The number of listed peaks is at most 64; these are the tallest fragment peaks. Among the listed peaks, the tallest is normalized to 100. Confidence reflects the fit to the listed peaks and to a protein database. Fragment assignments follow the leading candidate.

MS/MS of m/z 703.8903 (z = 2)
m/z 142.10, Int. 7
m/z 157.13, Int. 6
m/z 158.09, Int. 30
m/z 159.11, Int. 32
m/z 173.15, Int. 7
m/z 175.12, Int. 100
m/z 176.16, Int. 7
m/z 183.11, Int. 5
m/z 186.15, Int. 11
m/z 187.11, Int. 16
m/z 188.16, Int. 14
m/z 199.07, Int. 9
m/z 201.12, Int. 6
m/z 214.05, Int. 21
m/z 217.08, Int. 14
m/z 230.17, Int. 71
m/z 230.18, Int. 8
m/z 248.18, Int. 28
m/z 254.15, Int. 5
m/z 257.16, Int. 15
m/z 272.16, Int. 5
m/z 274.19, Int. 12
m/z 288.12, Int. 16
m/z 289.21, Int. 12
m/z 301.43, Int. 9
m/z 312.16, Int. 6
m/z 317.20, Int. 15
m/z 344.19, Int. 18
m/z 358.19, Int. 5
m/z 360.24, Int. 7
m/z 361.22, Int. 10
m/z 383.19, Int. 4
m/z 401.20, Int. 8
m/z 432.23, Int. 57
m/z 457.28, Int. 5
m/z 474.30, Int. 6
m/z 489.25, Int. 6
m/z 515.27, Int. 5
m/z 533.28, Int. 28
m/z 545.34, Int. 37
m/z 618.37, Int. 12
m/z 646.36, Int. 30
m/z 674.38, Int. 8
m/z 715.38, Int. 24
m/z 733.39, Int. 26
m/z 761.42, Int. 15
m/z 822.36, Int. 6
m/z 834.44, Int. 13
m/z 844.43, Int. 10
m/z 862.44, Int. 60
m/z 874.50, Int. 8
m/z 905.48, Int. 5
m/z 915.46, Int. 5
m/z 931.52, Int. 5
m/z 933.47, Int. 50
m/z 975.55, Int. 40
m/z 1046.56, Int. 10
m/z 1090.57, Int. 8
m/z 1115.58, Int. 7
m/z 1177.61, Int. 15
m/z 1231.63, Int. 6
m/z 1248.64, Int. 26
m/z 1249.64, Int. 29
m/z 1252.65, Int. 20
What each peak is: y(1)-NH3 = 158.09, internal SV-CO = 159.11, y(1) = 175.12, internal LS-H2O = 183.11, internal SV = 187.11, internal DT-H2O = 199.07, internal LS = 201.12, internal DT = 217.08, whole tag = 230.17, internal AIS-H2O = 254.15, y(2)-NH3 = 257.16, internal AIS = 272.16, y(2) = 274.19, internal SEA = 288.12, a(1) = 289.21, b(1) = 317.20, y(3)-NH3 = 344.19, y(3) = 361.22, internal LSEA = 401.20, b(2) = 432.23, y(4)-NH3 = 457.28, y(4) = 474.30, b(3)-H2O = 515.27, b(3) = 533.28, y(5) = 545.34, a(4) = 618.37, b(4) = 646.36, y(6) = 674.38, b(5)-H2O = 715.38, b(5) = 733.39, y(7) = 761.42, a(6) = 834.44, b(6)-H2O = 844.43, b(6) = 862.44, y(8) = 874.50, a(7) = 905.48, b(7)-H2O = 915.46, b(7) = 933.47, y(9) = 975.55, b(8) = 1046.56, y(10) = 1090.57, b(9)-H2O = 1115.58
ID: [TMT6plex]-SDTLSEAISVR - near certain
Mods: a TMT 6/10/11-plex tag on the N-terminus
Elemental formula: C56[13C]4H104N15[15N]O22
Calculated mass: 1405.7616 Da
Precursor error: +3.2 ppm
Share of listed intensity explained: 78%
Cleavages seen: 10 of 10
Source protein: Receptor-type tyrosine-protein phosphatase epsilon (Ptpre, P49446)
Location: 556-566
Measured neutral mass: 1405.766 Da

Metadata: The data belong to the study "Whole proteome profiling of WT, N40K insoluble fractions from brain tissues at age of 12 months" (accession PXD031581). The specimen is from Mus musculus. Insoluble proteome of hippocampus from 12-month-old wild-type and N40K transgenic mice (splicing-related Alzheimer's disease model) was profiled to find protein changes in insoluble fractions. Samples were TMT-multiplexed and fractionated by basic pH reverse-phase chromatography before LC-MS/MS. Enzyme: trypsin. The instrument was Q Exactive HF, and the fragmentation method was HCD.